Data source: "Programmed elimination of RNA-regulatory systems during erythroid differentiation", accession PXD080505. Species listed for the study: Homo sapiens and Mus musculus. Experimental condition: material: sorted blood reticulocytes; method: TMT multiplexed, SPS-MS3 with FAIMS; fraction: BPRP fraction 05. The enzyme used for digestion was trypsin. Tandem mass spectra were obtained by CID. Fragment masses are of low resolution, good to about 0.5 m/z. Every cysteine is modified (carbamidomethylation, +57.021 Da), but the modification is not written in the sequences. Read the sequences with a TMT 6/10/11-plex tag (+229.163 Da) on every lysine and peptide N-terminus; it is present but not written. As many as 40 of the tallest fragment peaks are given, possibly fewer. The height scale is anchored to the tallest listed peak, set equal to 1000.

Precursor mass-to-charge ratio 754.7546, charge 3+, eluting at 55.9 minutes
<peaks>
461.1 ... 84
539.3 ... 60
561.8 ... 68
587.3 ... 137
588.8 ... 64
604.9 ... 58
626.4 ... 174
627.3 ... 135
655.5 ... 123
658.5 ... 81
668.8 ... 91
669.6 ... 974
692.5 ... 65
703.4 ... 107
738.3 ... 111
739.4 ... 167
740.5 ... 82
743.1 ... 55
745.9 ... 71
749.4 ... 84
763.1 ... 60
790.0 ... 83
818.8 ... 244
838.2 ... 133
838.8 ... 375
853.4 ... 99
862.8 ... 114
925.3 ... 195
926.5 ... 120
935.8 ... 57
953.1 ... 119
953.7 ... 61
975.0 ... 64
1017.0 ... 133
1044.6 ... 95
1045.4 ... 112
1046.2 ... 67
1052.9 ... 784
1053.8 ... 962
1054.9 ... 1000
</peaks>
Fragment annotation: none made
Peptide: no reliable match